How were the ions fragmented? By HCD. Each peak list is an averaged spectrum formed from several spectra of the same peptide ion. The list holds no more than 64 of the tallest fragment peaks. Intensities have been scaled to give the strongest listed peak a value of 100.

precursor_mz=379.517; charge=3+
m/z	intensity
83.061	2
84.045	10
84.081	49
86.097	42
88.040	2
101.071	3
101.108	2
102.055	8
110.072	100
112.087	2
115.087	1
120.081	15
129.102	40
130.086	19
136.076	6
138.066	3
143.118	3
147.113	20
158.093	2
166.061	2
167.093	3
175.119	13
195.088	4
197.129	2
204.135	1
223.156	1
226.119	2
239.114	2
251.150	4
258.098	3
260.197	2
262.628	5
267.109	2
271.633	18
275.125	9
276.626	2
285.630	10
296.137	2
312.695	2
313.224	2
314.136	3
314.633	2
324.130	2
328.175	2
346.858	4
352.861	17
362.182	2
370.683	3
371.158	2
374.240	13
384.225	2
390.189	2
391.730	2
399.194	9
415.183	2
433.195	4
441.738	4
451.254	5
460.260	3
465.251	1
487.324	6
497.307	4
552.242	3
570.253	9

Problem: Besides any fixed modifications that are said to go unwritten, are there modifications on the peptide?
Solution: Affirmative: phosphorylation on T3.

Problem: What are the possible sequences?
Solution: {"HHT(ph)GHIGGIK": 0.99}

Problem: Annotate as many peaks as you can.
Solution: 84.081: imm. K-17, 86.097: imm. L/I, 101.108: imm. K, 110.072: imm. H, 129.102: y1-18, 130.086: y1-17, 138.066: b2^2, 147.113: y1, 167.093: int. GH-28, 195.088: int. GH, 223.156: int. HI-28, 251.150: int. HI, 260.197: y2, 275.125: b2, 276.626: b5-98^2, 312.695: y6^2, 346.858: precursor-98^3, 374.240: y4, 390.189: b8-98^2, 415.183: b4-98, 451.254: y9-98^2, 487.324: y5, 552.242: b5-98

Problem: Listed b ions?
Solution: b2.

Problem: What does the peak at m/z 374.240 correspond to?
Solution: You are looking at y4 at m/z 374.240, which corresponds to the last 4 residues (GGIK), charge 1+.

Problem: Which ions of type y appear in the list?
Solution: y1, y2, y4, y5 and y6.